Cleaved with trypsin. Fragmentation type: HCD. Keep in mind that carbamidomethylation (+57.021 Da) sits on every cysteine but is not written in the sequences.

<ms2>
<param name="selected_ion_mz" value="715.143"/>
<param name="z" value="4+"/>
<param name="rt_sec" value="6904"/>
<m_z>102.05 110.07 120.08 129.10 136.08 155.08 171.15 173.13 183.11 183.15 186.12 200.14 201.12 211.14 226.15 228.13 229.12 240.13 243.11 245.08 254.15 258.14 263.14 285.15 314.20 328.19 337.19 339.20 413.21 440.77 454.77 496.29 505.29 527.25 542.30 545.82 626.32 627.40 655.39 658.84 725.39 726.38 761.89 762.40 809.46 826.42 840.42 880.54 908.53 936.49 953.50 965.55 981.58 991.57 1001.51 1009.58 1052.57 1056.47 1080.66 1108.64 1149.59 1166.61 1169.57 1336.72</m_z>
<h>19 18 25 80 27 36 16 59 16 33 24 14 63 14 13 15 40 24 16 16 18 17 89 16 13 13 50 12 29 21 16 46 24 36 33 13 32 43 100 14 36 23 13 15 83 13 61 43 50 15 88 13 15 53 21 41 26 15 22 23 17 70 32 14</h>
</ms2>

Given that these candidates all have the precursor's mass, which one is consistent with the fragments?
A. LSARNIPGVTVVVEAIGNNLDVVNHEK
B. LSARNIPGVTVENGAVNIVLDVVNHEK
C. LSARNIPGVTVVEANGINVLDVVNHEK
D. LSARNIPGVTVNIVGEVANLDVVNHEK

Best fit: C
How many b and y ions does each candidate match? 15 for A, 16 for B, 18 for C and 16 for D.

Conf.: 0.99
Peaks accounted for:
mz,ion
102.05,E immonium
110.07,H immonium
129.10,y1-H2O
155.08,internal PG
173.13,a2
183.11,b2-H2O
183.15,internal IP-CO
200.14,internal NI-CO
201.12,b2
211.14,internal IP
228.13,internal NI
229.12,internal VE
243.11,internal ANG
254.15,b3-H2O
258.14,y2-H2O
285.15,internal NGI
413.21,y3
454.77,b9++
496.29,b10-H2O++
505.29,b10++
527.25,y4
542.30,b5
545.82,b11-H2O++
626.32,y5
655.39,b6
725.39,y6
809.46,b8
840.42,y7
908.53,b9
953.50,y8
981.58,a10
991.57,b10-H2O
1009.58,b10
1052.57,y9
1108.64,b11
1149.59,y10-NH3
1166.61,y10
1336.72,y12